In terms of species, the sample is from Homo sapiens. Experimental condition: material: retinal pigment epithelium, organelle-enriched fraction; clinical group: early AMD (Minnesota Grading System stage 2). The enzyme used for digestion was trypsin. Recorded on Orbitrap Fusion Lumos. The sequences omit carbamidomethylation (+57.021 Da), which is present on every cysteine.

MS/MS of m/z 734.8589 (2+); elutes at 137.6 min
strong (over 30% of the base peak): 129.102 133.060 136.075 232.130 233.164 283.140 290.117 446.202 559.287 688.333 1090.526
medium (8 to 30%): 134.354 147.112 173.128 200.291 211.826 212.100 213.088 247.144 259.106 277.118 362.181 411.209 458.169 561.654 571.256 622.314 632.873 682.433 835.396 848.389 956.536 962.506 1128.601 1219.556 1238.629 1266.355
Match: TGMLPANYIEFVN
Match confidence: 0.90
Modified residues: none
Monoisotopic mass: 1467.7068 Da
Backbone bonds with an ion: 5 of 12
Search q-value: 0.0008
Taxon: Homo sapiens
Precursor neutral mass: 1467.703 Da
Order taken from the database: T1-M3, L4-Y8, I9-E10
Fragment assignments: {"133.060": "y1", "136.075": "Y immonium", "232.130": "y2", "283.140": "internal-PAN", "290.117": "b3", "446.202": "internal-PANY", "559.287": "internal-PANYI", "688.333": "internal-PANYIE", "848.389": "b8", "1090.526": "b10"}